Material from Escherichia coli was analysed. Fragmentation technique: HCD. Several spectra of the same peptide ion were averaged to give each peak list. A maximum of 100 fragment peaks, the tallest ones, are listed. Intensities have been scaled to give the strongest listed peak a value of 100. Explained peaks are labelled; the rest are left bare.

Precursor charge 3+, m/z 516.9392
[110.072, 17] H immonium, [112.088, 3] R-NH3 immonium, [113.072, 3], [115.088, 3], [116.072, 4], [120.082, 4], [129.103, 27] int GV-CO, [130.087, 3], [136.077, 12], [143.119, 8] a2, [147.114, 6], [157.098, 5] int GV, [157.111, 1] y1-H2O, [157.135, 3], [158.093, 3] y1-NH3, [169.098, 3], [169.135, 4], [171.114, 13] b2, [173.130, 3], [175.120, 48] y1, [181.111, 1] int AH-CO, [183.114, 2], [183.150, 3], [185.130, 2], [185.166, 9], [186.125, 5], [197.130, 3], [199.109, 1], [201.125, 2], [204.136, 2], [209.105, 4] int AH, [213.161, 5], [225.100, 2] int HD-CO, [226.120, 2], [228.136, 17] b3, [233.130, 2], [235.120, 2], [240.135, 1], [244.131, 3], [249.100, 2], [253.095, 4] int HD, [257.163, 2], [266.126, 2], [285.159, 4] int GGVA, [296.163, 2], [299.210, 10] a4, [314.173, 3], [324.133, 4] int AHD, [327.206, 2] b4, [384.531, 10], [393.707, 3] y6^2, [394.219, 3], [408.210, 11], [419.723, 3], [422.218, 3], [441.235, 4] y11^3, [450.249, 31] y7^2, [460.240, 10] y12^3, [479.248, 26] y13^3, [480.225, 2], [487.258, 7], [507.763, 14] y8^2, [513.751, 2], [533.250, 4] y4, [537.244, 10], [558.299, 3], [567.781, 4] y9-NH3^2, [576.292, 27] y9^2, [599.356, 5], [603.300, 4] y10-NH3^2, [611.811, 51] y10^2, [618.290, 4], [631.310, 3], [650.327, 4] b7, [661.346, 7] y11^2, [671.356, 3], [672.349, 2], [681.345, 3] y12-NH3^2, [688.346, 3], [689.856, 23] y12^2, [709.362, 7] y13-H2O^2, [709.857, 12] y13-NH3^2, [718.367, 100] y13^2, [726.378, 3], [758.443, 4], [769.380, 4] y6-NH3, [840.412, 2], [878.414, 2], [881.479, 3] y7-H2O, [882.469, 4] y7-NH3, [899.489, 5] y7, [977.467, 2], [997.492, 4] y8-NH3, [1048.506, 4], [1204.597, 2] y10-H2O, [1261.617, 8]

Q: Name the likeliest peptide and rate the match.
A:
1. IGGVAHDLPRGWDR - secure